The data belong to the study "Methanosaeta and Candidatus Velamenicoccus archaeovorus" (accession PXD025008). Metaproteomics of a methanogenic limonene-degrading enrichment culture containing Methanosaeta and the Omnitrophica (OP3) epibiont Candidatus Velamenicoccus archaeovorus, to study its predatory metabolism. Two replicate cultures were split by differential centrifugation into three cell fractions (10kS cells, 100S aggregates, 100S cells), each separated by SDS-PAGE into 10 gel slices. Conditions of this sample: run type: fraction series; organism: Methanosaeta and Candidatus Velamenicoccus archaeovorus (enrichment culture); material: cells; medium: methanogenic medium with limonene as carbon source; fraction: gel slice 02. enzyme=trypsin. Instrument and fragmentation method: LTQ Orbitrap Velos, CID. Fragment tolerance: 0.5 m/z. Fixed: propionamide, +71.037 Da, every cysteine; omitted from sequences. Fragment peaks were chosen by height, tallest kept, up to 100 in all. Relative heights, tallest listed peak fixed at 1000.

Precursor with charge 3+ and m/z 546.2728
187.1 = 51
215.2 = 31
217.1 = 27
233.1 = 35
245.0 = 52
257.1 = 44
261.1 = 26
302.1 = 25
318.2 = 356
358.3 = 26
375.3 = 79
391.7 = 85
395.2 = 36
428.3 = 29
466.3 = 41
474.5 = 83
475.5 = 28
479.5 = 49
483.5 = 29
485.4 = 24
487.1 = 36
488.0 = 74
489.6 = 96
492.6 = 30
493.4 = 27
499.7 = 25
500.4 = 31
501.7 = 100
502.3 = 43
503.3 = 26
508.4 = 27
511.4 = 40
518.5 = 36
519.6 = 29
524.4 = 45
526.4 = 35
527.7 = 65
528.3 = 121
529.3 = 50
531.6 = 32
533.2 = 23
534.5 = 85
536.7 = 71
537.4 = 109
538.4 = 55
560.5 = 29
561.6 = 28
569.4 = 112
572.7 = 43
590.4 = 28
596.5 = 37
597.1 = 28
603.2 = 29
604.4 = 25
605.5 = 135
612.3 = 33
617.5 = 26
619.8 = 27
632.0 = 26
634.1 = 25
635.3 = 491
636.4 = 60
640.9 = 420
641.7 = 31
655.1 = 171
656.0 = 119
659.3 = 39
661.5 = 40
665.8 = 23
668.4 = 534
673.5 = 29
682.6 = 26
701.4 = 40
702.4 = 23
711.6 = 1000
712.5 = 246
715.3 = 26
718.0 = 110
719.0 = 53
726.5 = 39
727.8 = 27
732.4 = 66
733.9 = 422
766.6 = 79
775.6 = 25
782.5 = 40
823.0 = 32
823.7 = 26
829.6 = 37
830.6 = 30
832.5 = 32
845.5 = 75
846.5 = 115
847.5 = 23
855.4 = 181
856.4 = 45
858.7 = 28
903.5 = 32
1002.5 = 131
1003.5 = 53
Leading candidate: AVMPTPEEFPYTVR [0.99]
Mods: none
Molecular formula: C75H113N17O22S
Calculated mass: 1635.7967 Da
Error: -0.1 ppm
Bond coverage: 7 of 13
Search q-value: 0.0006
Precursor neutral mass: 1635.797 Da
Fragment annotation: y3 375.3, y5 635.3, y5(2+) 318.2, y6 782.5, y6(2+) 391.7, y9(2+) 569.4, y11(2+) 668.4, y12(2+) 733.9, b3 302.1, b7 726.5, b8 855.4, b9 1002.5, b9(2+) 501.7, y5+i 636.4, b8+i 856.4, b9+i 1003.5